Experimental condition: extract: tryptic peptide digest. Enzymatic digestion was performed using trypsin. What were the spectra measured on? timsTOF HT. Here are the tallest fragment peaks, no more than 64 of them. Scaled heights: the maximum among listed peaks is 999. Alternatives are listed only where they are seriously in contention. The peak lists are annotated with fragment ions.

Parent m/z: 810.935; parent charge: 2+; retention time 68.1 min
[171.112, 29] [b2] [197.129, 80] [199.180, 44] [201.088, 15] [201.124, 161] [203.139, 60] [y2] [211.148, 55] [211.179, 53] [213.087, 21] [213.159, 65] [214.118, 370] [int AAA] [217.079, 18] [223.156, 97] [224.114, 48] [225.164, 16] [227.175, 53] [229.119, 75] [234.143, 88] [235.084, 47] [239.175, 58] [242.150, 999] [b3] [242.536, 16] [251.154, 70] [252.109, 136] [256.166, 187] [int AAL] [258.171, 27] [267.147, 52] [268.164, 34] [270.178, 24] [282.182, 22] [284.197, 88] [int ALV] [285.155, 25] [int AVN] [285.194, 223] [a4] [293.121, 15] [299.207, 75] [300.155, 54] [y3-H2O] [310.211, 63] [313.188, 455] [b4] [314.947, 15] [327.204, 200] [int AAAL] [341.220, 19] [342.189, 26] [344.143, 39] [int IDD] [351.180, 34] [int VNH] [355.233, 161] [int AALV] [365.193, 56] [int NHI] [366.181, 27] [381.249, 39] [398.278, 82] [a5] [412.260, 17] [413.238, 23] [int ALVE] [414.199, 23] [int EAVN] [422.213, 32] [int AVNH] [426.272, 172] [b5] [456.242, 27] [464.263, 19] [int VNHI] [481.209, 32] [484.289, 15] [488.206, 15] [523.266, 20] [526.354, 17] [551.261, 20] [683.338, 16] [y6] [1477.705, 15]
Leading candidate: VAAALVEAVNHIDDIA (confidence 0.35)
Neutral mass: 1619.855 Da